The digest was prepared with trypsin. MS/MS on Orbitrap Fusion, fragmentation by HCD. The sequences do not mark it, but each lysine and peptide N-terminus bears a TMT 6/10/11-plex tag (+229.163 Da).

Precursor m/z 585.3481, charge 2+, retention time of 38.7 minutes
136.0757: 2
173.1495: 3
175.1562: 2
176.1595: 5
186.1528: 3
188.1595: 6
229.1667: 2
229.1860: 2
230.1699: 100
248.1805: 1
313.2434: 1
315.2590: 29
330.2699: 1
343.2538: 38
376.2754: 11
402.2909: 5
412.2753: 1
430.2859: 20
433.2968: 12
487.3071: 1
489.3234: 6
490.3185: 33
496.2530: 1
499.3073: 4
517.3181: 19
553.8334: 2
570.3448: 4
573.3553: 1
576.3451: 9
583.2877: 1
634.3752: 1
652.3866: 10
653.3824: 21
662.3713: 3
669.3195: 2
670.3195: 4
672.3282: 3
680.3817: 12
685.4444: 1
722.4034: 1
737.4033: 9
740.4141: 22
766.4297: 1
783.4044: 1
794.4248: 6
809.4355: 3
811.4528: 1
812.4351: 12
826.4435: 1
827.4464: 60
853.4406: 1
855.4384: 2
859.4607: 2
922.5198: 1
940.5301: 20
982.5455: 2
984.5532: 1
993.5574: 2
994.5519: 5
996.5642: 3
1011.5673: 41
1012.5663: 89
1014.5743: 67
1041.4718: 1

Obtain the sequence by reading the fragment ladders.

Precursor at m/z 585.3481 and 2+, hence neutral mass 1168.682 Da.

Beginning at water plus a proton (19.018), read the y ions from the C-terminus:
y1 376.2754: +357.2576 = K(+229.16)
y2 433.2968: +57.0214 = G
y3 490.3185: +57.0217 = G
y4 653.3824: +163.0639 = Y
y5 740.4141: +87.0317 = S
y6 827.4464: +87.0323 = S
Remaining mass between the last y ion and MH+: 342.24 = L/I with the terminal +229.16

In the b series, reading runs from the N-terminus and begins at a proton (1.007):
b1 343.2538: +342.2465 = L/I with the terminal +229.16
b2 430.2859: +87.0321 = S
b3 517.3181: +87.0322 = S
b4 680.3817: +163.0636 = Y
b5 737.4033: +57.0216 = G
b6 794.4248: +57.0215 = G
Delta mass, final b ion to full peptide (MH+ minus water): 357.25 = K(+229.16)

LSSYGGK, calculated mass 1168.686 Da, is the peptide that was matched. The masses do not tell L from I, so that choice is not read from the ladders.

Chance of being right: 99%
Peak assignments:
mz,ion
230.1699,tag ion
827.4464,y6
343.2538,b1
490.3185,y3
315.2590,a1
740.4141,y5
653.3824,y4
430.2859,b2
517.3181,b3
680.3817,b4
433.2968,y2
376.2754,y1
652.3866,a4
576.3451,p-18^2+
737.4033,b5
489.3234,a3
794.4248,b6
402.2909,a2
499.3073,b3-18
809.4355,y6-18
662.3713,b4-18
136.0757,Imm-Y
412.2753,b2-18
766.4297,a6
722.4034,y5-18